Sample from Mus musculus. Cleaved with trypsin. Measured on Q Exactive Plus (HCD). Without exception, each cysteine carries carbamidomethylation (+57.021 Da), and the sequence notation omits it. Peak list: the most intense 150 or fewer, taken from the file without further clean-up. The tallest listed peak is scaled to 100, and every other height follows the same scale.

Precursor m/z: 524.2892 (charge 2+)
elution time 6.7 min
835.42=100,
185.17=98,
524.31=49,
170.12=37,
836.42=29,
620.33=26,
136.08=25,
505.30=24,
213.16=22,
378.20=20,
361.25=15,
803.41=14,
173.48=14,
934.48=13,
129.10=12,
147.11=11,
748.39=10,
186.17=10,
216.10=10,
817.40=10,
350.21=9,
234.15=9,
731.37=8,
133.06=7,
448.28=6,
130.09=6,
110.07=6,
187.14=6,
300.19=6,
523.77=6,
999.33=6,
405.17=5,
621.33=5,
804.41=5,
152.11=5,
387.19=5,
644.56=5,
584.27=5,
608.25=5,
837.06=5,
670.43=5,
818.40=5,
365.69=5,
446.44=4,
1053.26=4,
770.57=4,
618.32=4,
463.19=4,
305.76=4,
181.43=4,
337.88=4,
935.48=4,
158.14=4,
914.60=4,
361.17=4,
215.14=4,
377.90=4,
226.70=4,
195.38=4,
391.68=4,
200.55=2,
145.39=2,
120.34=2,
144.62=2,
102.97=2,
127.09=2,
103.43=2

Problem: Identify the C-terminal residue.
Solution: Lysine, written K.

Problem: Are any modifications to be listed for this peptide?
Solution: Yep: hydroxyisobutyrylation on K7.

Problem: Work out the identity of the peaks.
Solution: {"147.11": "y1 +K", "234.15": "y2 +S", "448.28": "y3 +K[+86.0368]", "505.30": "y4 +G", "620.33": "y5 +D", "748.39": "y6 +Q", "835.42": "y7 +S", "934.48": "y8 +V", "213.16": "b2 +LV", "300.19": "b3 +S", "129.10": "y1-18", "130.09": "y1-17", "731.37": "y6-17", "365.69": "y6-18^2+", "817.40": "y7-18", "185.17": "a2", "216.10": "internal SQ", "186.17": "a2 iso1", "621.33": "y5 iso1", "818.40": "y7-18 iso1", "836.42": "y7 iso1", "935.48": "y8 iso1"}

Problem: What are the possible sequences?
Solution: LVSQDGK[+86.0368]SK
Chance of being right: 90%

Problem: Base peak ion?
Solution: That's y7 at m/z 835.42, in other words the last 7 residues (SQDGKSK), charge 1+.

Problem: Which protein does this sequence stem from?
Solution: Nucleolin (Ncl, P09405), residues 423 to 431.